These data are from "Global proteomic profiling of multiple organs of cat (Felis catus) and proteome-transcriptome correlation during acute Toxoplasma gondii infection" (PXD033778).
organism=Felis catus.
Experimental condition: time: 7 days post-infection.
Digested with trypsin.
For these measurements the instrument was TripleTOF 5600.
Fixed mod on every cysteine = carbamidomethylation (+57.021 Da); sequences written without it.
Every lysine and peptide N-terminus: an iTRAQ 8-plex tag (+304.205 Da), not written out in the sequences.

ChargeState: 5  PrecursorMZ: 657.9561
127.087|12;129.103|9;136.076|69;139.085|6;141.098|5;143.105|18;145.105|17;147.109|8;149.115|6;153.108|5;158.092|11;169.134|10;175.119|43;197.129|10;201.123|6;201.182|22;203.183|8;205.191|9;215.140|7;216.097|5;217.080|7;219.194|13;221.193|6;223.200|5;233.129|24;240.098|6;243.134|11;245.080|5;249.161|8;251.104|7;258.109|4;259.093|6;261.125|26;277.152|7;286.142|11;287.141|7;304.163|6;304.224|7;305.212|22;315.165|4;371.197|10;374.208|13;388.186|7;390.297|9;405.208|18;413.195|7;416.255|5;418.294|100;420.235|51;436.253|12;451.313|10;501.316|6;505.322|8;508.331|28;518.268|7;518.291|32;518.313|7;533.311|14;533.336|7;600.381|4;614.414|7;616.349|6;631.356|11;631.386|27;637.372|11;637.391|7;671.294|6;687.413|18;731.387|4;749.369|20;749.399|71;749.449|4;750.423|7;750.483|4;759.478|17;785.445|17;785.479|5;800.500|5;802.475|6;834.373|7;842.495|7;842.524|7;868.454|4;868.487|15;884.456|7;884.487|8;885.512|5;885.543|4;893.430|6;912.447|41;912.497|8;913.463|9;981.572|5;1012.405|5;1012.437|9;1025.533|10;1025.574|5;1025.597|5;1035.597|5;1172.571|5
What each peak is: {"451.313": "y1 +K", "508.331": "y2 +G", "637.391": "y3 +E", "1035.597": "y7", "518.313": "y7^2", "418.294": "b1 +I", "614.414": "b3 +PV", "390.297": "a1", "136.076": "imm Y", "305.212": "tag ion"}
Proposed peptides:
1) IPVTDEEQTNVPYIYAIGDILEGK (0.90)
Modifications: only the fixed ones | Chemical formula: C135[13C]14H237N33[15N]2O47 | Calculated mass: 3284.7641 Da | Precursor mass error: -6.1 ppm | Cleavages seen: 6 of 23 | Source protein: Thioredoxin reductase 1, cytoplasmic (TXNRD1, A0ABI7XWG7) | Residues the ladder does not order: P2-V3, T4-I17, G18-L21